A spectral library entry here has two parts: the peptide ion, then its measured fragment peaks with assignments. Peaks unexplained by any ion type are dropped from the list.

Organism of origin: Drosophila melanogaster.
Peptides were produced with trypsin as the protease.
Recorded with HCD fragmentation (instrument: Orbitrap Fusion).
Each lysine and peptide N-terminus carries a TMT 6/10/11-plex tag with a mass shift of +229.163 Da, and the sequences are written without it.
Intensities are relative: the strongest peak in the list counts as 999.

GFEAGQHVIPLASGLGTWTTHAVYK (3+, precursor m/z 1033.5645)
```
1) 159.091 / 28 immonium W
2) 183.149 / 70 int. IP-CO
3) 209.103 / 36 int. HA
4) 211.144 / 56 int. IP
5) 230.170 / 195 whole tag
6) 237.134 / 27 int. HV
7) 239.113 / 29 int. TH
8) 282.181 / 49 int. PLA
9) 376.275 / 221 y1
10) 406.264 / 26 a2
11) 423.754 / 32 y5++
12) 426.234 / 36 int. PLASG
13) 434.259 / 34 b2
14) 469.737 / 27 b7-H2O++
15) 470.230 / 31 b7-NH3++
16) 478.742 / 825 b7++
17) 528.276 / 325 b8++
18) 535.307 / 23 a3
19) 539.318 / 29 int. PLASGL
20) 539.338 / 338 y2
21) 563.302 / 150 b3
22) 584.819 / 188 b9++
23) 634.339 / 105 b4
24) 638.407 / 285 y3
25) 689.887 / 38 b11++
26) 691.360 / 122 b5
27) 709.444 / 374 y4
28) 725.406 / 23 b12++
29) 791.424 / 169 a6
30) 819.419 / 999 b6
31) 846.503 / 232 y5
32) 928.483 / 99 a7
33) 947.551 / 144 y6
34) 956.478 / 421 b7
35) 966.032 / 50 y16++
36) 1027.551 / 74 precursor-H2O+++
37) 1048.597 / 148 y7
38) 1055.545 / 337 b8
39) 1140.632 / 28 y19++
40) 1168.629 / 301 b9
41) 1222.621 / 28 b22-NH3++
42) 1234.677 / 58 y8
43) 1335.722 / 36 y9
44) 1392.741 / 81 y10
45) 1649.888 / 24 y13
46) 1650.881 / 32 y13 isotope
47) 1931.052 / 38 y16
48) 1932.055 / 69 y16 isotope
```
Posterior probability: 0.99

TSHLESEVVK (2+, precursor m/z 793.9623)
```
1) 225.098 / 118 int. SH
2) 230.170 / 999 whole tag
3) 303.223 / 154 a1
4) 331.217 / 316 b1
5) 338.182 / 62 int. SHL
6) 376.275 / 768 y1
7) 390.255 / 112 a2
8) 400.239 / 76 b2-H2O
9) 418.249 / 370 b2
10) 467.224 / 48 int. SHLE
11) 475.344 / 451 y2
12) 507.258 / 64 b7++
13) 527.314 / 368 a3
14) 537.298 / 101 b3-H2O
15) 555.309 / 683 b3
16) 574.412 / 314 y3
17) 640.398 / 138 a4
18) 668.393 / 377 b4
19) 703.455 / 155 y4
20) 769.440 / 81 a5
21) 784.956 / 155 precursor-H2O++
22) 790.487 / 445 y5
23) 797.435 / 432 b5
24) 866.456 / 64 b6-H2O
25) 884.467 / 149 b6
26) 901.519 / 93 y6-H2O
27) 919.529 / 483 y6
28) 985.515 / 137 a7
29) 995.499 / 107 b7-H2O
30) 1013.509 / 498 b7
31) 1032.613 / 360 y7
32) 1084.582 / 83 a8
33) 1112.578 / 319 b8
34) 1169.672 / 121 y8
35) 1211.646 / 215 b9
36) 1256.704 / 128 y9
```
Posterior probability: 0.99

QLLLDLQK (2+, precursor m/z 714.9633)
```
1) 227.175 / 25 int. LL
2) 229.118 / 30 int. LD
3) 230.170 / 999 whole tag
4) 330.233 / 221 a1
5) 342.201 / 25 int. LLD
6) 358.228 / 631 b1
7) 376.275 / 537 y1
8) 443.317 / 109 a2
9) 455.286 / 24 int. LLLD
10) 471.312 / 488 b2
11) 486.323 / 26 y2-H2O
12) 487.307 / 51 y2-NH3
13) 504.334 / 203 y2
14) 556.401 / 59 a3
15) 584.396 / 446 b3
16) 617.418 / 493 y3
17) 669.485 / 22 a4
18) 697.480 / 191 b4
19) 705.958 / 31 precursor-H2O++
20) 706.450 / 74 precursor-NH3++
21) 732.445 / 281 y4
22) 795.481 / 23 b5-NH3
23) 812.507 / 634 b5
24) 845.529 / 270 y5
25) 925.592 / 111 b6
26) 958.613 / 212 y6
27) 1053.647 / 80 b7
28) 1071.700 / 180 y7
```
Posterior probability: 0.99